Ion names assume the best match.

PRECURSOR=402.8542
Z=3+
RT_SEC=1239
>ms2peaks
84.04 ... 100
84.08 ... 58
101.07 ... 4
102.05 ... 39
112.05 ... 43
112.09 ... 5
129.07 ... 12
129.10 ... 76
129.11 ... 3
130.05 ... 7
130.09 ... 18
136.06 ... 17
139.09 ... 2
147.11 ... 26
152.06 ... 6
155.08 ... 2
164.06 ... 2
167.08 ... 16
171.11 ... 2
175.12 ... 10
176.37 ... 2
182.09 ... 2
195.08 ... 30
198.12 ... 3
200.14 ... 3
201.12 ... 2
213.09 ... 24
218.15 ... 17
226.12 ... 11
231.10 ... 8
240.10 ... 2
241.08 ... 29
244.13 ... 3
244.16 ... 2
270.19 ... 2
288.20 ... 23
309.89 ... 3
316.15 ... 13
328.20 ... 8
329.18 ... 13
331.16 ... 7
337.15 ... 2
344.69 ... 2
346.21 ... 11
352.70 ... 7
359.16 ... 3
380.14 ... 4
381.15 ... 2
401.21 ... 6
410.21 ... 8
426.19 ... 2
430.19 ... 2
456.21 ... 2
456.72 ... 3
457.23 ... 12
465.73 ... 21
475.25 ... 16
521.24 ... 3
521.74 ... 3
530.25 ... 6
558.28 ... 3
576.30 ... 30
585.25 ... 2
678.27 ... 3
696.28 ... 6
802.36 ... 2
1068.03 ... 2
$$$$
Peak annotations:
147.11	y1 +K
218.15	y2 +A
346.21	y3 +Q
475.25	y4 +E
576.30	y5 +T
352.70	y6++ +K
410.21	y7++ +D
129.10	y1-H2O
130.09	y1-NH3
200.14	y2-H2O
201.12	y2-NH3
328.20	y3-H2O
329.18	y3-NH3
457.23	y4-H2O
558.28	y5-H2O
401.21	y7-H2O++
465.73	y8-H2O++
530.25	y9-H2O++
241.08	b2-H2O
102.05	a1
231.10	a2
359.16	int TEQ
84.04	Imm-E-H2O
84.08	Imm-K-NH3
101.07	Imm-Q
Interpretation: EEEDKTEQAK
Est. probability: 99%
Molecular formula: C48H79N13O23
Calculated mass: 1205.5412 Da
Share of listed intensity explained: 64%
Backbone bonds with an ion: 7 of 9
Protein: Microtubule-associated protein 2 (Map2, P15146)
Position in protein: 768-777
Neutral mass: 1205.541 Da
Residues whose order the peaks leave open: none

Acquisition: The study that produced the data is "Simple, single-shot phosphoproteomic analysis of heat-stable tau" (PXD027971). Organisms in this study: Macaca mulatta and Rattus norvegicus. Enzymatic digestion was performed using trypsin. The mass spectrometer used for acquisition was Q Exactive.